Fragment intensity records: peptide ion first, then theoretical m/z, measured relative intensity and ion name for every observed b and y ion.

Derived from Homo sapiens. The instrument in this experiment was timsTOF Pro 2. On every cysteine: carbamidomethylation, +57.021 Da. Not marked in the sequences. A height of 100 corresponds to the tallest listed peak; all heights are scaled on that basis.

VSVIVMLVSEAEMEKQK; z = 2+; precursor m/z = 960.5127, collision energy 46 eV
399.2602	16	b4
532.3090	65	y4
629.3691	41	b6
792.3920	51	y6
863.4291	90	y7
992.4717	43	y8
1079.5038	16	y9
1128.6333	41	b11
1178.5721	65	y10
1257.6759	15	b12
1291.6562	68	y11
1422.6967	100	y12

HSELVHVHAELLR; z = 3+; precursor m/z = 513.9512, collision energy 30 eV
352.1797	97	b6++
369.7165	67	y6++
530.3297	22	y4
566.2933	88	b5
601.3668	100	y5
658.3777	57	y11++
703.3522	50	b6
738.4257	47	y6
837.4941	17	y7

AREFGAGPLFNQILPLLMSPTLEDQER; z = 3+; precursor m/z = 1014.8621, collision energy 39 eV
504.2565	30	b4
547.2471	14	y4
644.8253	49	b12++
689.3365	14	b7
701.3673	64	b13++
757.9094	20	b14++
764.8875	89	y13++
899.4734	14	b9
919.5198	84	b17++
987.4742	45	y8
1046.5417	32	b10
1205.5466	95	y10
1270.1649	28	y23++
1288.6433	100	b12
1401.7274	64	b13
1514.8114	77	b14
1528.7676	68	y13
1641.8517	31	y14

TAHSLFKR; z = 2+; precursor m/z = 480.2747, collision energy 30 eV
303.2139	23	y2
310.1510	41	b3
397.1830	67	b4
450.2823	28	y3
563.3664	100	y4
650.3984	89	y5
785.4305	34	b7
787.4573	42	y6
858.4944	14	y7

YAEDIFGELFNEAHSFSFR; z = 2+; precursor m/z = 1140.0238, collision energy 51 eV
322.1874	34	y2
479.1772	88	b4
556.2878	66	y4
592.2613	100	b5
643.3198	31	y5
780.3787	16	y6
851.4158	20	y7
925.3938	38	b8
980.4584	16	y8
1241.5698	36	y10
1499.6689	16	b13
1540.7179	45	y13
1687.7864	41	y14

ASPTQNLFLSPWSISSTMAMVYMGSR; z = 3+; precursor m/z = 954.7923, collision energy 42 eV
262.1510	35	y2
319.1725	43	y3
357.1768	50	b4
450.2129	92	y4
485.2354	36	b5
599.2784	12	b6
613.2762	81	y5
712.3447	76	y6
712.3624	86	b7
843.3851	37	y7
859.4308	66	b8
914.4222	100	y8
945.9310	10	y17++
972.5149	21	b9
1045.4628	51	y9
1059.5470	26	b10
1146.5104	27	y10
1156.5997	46	b11
1233.5425	11	y11
1320.5745	48	y12
1342.6790	74	b12
1429.7111	11	b13
1520.6906	57	y14
1542.7952	11	b14

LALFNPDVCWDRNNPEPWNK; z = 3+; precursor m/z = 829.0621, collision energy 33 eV
261.1557	12	y2
298.2125	21	b3
385.6952	30	y6++
445.2809	19	b4
544.2878	46	y4
559.3239	26	b5
577.7887	19	y9++
635.3022	5	y10++
673.3304	5	y5
728.3419	11	y11++
770.3832	5	y6
808.3572	5	y12++
857.8914	28	y13++
858.4016	5	b14++
915.4048	24	y14++
963.9312	100	y15++
1020.9527	33	y16++
1030.5027	5	b9
1094.4869	30	y17++
1151.0289	39	y18++
1154.5702	17	y9
1186.5475	11	y19++